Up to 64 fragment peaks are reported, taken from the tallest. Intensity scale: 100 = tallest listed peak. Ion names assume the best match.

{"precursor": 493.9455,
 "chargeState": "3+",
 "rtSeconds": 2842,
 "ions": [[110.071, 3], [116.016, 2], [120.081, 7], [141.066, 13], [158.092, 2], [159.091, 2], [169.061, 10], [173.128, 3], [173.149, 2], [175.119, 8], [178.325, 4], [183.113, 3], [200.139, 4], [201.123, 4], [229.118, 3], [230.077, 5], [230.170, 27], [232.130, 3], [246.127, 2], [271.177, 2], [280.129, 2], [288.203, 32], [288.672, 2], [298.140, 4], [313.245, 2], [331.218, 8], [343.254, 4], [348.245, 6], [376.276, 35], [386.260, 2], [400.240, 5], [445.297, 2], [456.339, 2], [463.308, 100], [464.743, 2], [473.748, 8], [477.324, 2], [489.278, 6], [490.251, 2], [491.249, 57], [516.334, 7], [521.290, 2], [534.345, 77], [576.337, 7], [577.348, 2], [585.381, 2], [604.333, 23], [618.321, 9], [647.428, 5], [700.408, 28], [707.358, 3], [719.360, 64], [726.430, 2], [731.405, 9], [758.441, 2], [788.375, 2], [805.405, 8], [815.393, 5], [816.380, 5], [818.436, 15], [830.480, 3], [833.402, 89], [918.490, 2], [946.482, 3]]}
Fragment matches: 201.123 (internal LD-28), 229.118 (internal LD), 230.077 (internal DN), 230.170 (tag ion), 331.218 (b1), 376.276 (y1), 445.297 (y2-18), 463.308 (y2), 491.249 (b2), 516.334 (y3-18), 534.345 (y3), 576.337 (a3), 604.333 (b3), 647.428 (y4), 719.360 (b4), 805.405 (a5), 815.393 (b5-18), 816.380 (b5-17), 833.402 (b5), 918.490 (a6), 946.482 (b6)
Interpretation: [+229.1629]-TC[+57.0215]LDNLASK[+229.1629]
Chance of being right: 0.99
Modifications: a TMT 6/10/11-plex tag on the N-terminus, carbamidomethylation on C2 and a TMT 6/10/11-plex tag on K9 | Calculated monoisotopic mass: 1478.8169 Da | Precursor error: -1.5 ppm | Cleavages seen: 8 of 8 | Protein match: Ras GTPase-activating-like protein IQGAP1 (IQGAP1, P46940) | Position in protein: 1533-1541 | Protein's organism: Homo sapiens | Measured neutral mass: 1478.815 Da

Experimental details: Sample species: Homo sapiens. Experimental condition: material: cultured cells. Proteins were subjected to digestion with trypsin. The instrument in this experiment was Orbitrap Fusion Lumos; ions were fragmented by HCD.